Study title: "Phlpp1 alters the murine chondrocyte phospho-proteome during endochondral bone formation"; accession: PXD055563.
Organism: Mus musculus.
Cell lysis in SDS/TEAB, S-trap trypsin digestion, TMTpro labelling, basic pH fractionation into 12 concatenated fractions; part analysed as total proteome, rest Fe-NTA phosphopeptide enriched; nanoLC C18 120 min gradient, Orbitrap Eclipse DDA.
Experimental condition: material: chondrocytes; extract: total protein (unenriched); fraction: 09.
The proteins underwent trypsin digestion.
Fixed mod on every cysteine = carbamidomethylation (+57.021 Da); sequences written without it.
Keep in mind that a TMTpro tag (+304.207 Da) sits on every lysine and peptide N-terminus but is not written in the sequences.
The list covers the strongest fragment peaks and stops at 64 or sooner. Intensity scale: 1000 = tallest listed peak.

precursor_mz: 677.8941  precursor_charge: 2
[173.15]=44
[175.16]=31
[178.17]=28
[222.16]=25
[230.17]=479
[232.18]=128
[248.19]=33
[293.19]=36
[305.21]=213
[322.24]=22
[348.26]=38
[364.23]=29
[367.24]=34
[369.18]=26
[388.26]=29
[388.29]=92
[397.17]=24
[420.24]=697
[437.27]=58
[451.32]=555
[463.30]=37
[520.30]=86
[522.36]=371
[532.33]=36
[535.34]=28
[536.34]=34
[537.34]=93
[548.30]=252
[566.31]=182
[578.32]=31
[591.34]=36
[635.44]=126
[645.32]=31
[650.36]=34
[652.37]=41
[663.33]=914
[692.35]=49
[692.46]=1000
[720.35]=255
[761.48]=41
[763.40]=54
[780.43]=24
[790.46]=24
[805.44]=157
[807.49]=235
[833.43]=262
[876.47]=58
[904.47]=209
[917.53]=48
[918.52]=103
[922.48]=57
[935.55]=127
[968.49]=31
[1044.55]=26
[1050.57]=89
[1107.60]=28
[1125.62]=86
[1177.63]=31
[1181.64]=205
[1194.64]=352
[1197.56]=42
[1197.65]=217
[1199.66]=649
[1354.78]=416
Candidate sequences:
* DQN[Deamidated]GLAK (confidence 99%)
Formula: C46[13C]14H101N11[15N]4O19; Error: -0.9 ppm; Explained intensity: 62%; Backbone bonds with an ion: 6 of 6; Order not fixed by the main ion series: none
Matched peaks: cleaved tag = 305.21, b1 = 420.24, y1 = 451.32, a2 = 520.30, y2 = 522.36, b2 = 548.30, y3 = 635.44, b3-H2O = 645.32, b3 = 663.33, a4 = 692.35, y4 = 692.46, b4 = 720.35, y5-NH3 = 790.46, a5 = 805.44, y5 = 807.49, b5 = 833.43, a6 = 876.47, b6 = 904.47, y6-NH3 = 918.52, y6 = 935.55, parent = 1354.78